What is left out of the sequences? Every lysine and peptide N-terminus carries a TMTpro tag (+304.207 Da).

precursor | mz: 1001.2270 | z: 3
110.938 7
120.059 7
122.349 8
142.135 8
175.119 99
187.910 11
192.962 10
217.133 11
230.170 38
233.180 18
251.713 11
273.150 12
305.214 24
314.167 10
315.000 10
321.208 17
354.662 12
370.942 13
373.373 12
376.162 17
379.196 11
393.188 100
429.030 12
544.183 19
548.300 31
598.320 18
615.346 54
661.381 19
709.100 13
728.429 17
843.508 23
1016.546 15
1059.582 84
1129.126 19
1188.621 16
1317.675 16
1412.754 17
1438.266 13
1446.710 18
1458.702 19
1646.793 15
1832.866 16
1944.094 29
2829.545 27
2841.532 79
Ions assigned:
175.119  y1
305.214  tag ion
598.320  y5-NH3
615.346  y5
728.429  y6
1059.582  y9
1188.621  y10
1317.675  y11
1446.710  y12
1646.793  y14
1832.866  y16
Proposed sequence: KKGEAEEEEPFSLPLTER (prob. 99%)
Chemical formula: C115[13C]21H220N26[15N]6O42 | Theoretical neutral mass: 3000.6590 Da | Species: Mus musculus | Observed mass: 3000.659 Da

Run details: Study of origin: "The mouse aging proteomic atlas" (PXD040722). The sample analysed here came from Mus musculus. The sample: strain: C57BL/6J; genotype: wild type; mixed in run: ages 6, 15, 24 and 30 months. Enzyme used for proteolysis: trypsin. Tandem mass spectra were obtained on Orbitrap Fusion Lumos.